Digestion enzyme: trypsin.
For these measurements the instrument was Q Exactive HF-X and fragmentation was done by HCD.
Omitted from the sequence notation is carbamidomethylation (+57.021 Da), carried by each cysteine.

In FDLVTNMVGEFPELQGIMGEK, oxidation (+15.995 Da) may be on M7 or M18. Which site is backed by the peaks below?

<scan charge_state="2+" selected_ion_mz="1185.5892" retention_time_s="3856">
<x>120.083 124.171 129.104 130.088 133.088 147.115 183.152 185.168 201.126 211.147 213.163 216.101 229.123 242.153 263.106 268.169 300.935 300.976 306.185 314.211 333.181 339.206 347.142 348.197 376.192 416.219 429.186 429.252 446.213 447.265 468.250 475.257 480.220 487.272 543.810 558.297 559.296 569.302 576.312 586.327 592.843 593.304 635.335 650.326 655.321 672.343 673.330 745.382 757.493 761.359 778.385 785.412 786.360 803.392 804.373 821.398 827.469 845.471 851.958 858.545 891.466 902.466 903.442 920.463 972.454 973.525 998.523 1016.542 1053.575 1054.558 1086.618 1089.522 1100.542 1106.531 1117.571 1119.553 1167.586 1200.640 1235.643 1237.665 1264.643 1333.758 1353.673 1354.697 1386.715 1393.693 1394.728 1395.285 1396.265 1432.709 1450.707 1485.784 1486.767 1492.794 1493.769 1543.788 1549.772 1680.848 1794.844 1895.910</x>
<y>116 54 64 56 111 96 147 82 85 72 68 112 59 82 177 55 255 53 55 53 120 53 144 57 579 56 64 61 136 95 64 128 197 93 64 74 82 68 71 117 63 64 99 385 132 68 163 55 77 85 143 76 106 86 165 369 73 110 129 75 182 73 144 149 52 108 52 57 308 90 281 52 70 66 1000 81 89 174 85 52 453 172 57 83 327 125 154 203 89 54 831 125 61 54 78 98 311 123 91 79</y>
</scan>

Evidence: y10 at 1117.571, y11 at 1264.643 and y13 at 1450.707. Fits M18. Does not fit M7. M18 carries the modification: FDLVTNMVGEFPELQGIM[+15.9949]GEK.

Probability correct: 99%
Ion assignments: imm(F) 120.083, y1-H2O 129.104, y1-NH3 130.088, y1 147.115, internal LV-CO 185.168, internal VT 201.126, internal LV 213.163, internal TN 216.101, internal DL 229.123, internal LQ 242.153, b2 263.106, internal LVT 314.211, y3 333.181, internal TNM 347.142, a3 348.197, b3 376.192, y4-CH4SO 416.219, internal VTNM 446.213, a4 447.265, internal PELQ 468.250, b4 475.257, y4 480.220, b5-H2O 558.297, y10++ 559.296, b5 576.312, y6-CH4SO 586.327, y5 593.304, y6 650.326, b6-H2O 672.343, b6-NH3 673.330, y7-NH3 761.359, y7 778.385, b7-H2O 803.392, b7-NH3 804.373, b7 821.398, y8-CH4SO 827.469, y8 891.466, b8-H2O 902.466, b8-NH3 903.442, b8 920.463, y10-CH4SO 1053.575, b10-NH3 1089.522, y10-NH3 1100.542, b10 1106.531, y10 1117.571, y11-CH4SO 1200.640, y11 1264.643, y13-CH4SO 1386.715, y12 1393.693, y13-H2O 1432.709, y13 1450.707, y14-CH4SO 1485.784, y14 1549.772, y16 1794.844, y17 1895.910